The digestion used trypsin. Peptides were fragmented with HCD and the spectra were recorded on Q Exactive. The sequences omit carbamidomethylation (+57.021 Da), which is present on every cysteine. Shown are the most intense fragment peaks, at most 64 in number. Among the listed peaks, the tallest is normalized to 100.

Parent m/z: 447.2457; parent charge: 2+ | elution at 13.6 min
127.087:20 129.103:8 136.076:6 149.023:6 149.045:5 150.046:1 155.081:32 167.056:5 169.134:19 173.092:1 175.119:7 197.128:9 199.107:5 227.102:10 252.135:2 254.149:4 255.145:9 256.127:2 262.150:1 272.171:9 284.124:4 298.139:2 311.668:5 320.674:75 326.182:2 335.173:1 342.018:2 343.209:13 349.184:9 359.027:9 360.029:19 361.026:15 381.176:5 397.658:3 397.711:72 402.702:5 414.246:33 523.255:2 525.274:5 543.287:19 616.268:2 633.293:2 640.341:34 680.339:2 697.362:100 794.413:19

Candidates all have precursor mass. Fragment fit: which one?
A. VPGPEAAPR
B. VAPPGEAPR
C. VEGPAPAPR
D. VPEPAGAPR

Option A, VPGPEAAPR. Number of matched b and y ions: 13 for A, 5 for B, 5 for C and 8 for D.

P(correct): 0.99
Assignments: 127.087 = int(PG-28) | 155.081 = int(PG) | 169.134 = a2 | 175.119 = y1 | 197.128 = b2 | 199.107 = int(PE-28) | 227.102 = int(PE) | 252.135 = int(PGP) | 254.149 = b3 | 255.145 = y2-17 | 272.171 = y2 | 284.124 = int(GPE) | 298.139 = int(PEA) | 311.668 = y6-18^2 | 320.674 = y6^2 | 326.182 = y3-17 | 343.209 = y3 | 349.184 = y7^2 | 381.176 = int(PGPE) | 397.711 = y8^2 | 414.246 = y4 | 525.274 = y5-18 | 543.287 = y5 | 640.341 = y6 | 680.339 = y7-17 | 697.362 = y7 | 794.413 = y8